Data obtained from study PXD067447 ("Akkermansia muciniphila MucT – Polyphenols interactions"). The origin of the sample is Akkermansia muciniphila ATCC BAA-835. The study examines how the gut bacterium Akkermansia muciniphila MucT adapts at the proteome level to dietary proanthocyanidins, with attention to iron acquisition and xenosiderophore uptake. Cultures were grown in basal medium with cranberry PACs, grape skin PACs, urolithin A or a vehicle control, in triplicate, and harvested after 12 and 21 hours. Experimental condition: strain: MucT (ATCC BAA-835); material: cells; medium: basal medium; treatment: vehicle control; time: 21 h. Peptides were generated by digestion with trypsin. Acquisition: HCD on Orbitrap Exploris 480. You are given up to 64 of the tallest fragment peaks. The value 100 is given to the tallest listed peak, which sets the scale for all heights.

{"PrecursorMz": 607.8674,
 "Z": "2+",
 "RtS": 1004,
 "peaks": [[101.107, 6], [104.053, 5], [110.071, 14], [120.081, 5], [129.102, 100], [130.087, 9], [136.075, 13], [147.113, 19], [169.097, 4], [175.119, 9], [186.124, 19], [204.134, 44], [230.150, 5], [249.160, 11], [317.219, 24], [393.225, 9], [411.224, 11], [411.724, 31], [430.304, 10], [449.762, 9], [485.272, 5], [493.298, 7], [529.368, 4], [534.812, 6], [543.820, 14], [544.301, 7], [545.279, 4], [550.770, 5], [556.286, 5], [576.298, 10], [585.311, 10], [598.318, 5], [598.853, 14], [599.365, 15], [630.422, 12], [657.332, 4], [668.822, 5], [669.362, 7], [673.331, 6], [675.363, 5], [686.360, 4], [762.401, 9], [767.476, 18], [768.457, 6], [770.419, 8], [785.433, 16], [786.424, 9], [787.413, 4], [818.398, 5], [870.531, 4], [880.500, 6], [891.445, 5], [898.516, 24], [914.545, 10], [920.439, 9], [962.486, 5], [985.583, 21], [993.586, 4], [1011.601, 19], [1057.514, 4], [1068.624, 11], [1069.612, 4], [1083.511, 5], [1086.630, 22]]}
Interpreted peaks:
147.11 y1+
204.13 y2+
317.22 y3+
430.30 y4+
529.37 y5+
630.42 y6+
767.48 y7+
914.55 y8+
985.58 y9+
493.30 y9++
1086.63 y10+
543.82 y10++
230.15 b2+
585.31 b5+
686.36 b6+
785.43 b7+
393.23 b7++
898.52 b8+
449.76 b8++
1011.60 b9+
1068.62 b10+
534.81 b10++
129.10 y1-H2O+
130.09 y1-NH3+
186.12 y2-H2O+
1069.61 y10-NH3+
880.50 b8-H2O+
993.59 b9-H2O+
101.11 a1+
598.85 precursor-H2O++
110.07 immonium H
120.08 immonium F
Proposed peptide: KTAFHTVILGK (firm, 99%)
Mods: none | Formula: C57H95N15O14 | Error: +1.6 ppm | Matched intensity: 67% | Bonds covered: 10 of 10 | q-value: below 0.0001 | Protein's organism: Akkermansia muciniphila | Order taken from the database: none